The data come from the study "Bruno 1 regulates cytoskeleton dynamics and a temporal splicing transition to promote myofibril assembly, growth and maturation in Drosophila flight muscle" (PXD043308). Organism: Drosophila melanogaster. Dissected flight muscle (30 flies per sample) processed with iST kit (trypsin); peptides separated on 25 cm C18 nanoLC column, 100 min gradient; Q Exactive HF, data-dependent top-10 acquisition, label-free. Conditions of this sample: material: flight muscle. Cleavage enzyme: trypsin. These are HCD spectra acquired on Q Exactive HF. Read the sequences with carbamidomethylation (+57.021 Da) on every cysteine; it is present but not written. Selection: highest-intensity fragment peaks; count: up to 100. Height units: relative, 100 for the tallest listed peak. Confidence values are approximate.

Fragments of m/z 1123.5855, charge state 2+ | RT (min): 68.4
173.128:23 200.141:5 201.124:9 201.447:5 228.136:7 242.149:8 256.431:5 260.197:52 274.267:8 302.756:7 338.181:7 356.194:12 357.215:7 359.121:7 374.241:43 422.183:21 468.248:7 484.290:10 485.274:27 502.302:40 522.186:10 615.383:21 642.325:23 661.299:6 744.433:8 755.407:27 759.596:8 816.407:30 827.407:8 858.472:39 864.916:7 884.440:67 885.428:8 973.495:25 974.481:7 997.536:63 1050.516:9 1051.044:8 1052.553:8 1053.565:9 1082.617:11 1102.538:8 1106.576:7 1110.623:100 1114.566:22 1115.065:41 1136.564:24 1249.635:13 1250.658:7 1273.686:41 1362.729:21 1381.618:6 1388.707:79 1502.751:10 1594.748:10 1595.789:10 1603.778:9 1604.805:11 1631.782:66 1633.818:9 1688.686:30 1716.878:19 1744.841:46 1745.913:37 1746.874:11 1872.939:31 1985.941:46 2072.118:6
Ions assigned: 1110.623 is b9+, 1388.707 is b11+, 884.440 is b7+, 1631.782 is b13+, 997.536 is b8+, 260.197 is y2+, 374.241 is y3+, 1115.065 is prec-NH3++, 1273.686 is b10+, 502.302 is y4+, 858.472 is y7+, 1872.939 is b15+, 816.407 is b13++, 755.407 is b6+, 485.274 is y4-NH3+, 973.495 is y8+, 1136.564 is y9+, 642.325 is b5+, 1114.566 is prec-H2O++, 1362.729 is y11+, 615.383 is y5+, 1716.878 is y14-NH3+, 1249.635 is y10+, 356.194 is IQN internal, 1082.617 is a9+, 1502.751 is b12+, 522.186 is YDNE internal, 484.290 is y4-H2O+, 242.149 is IQ internal, 744.433 is y6+, 357.215 is y3-NH3+, 359.121 is DNE internal, 228.136 is b2+, 200.141 is a2+
Putative peptide: INREEIELLYDNEIQNLK
Estimated confidence: confident, 99%
Modifications: none; Calculated mass: 2245.1590 Da; Backbone bonds with an ion: 13 of 17; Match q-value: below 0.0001; Protein match: Lamin-C (LamC, Q03427); Protein's organism: Drosophila melanogaster; Residues the ladder does not order: I1-N2, R3-E5, L17-K18